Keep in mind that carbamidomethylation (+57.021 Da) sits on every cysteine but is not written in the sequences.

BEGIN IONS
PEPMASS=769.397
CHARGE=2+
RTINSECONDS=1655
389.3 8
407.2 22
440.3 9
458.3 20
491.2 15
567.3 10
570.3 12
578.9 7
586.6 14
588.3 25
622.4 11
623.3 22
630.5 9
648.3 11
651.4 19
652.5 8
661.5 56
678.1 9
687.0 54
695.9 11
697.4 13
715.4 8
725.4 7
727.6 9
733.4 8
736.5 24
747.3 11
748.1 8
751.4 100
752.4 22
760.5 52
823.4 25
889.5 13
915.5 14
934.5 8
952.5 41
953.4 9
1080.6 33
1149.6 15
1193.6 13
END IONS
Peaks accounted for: 440.3: b4-H2O+, 458.3: b4+, 622.4: b11++, 623.3: y5+, 661.5: y11++, 687.0: b12++, 697.4: b6-H2O+, 715.4: b6+, 752.4: y6+, 760.5: p-H2O++, 823.4: y7+, 915.5: b8+, 934.5: y8-H2O+, 952.5: y8+, 953.4: y8+ M+1, 1080.6: y9+, 1193.6: y10+
Call: TDKLKEAETRAEF
P(correct): 99%
Theoretical neutral mass: 1536.7784 Da | Bond coverage: 9 of 12 | Protein match: Tropomyosin alpha-3 chain (TPM3, P06753) | Species: Homo sapiens | Observed mass: 1536.779 Da

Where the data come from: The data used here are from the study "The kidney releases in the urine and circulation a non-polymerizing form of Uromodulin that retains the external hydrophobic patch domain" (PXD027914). The sample comes from Homo sapiens. Sample details: method: Orbitrap Fusion Lumos, chymotrypsin digest, CID. The digest was prepared with chymotrypsin. Fragmentation used: CID. Expect fragment mass errors of up to 0.5 m/z.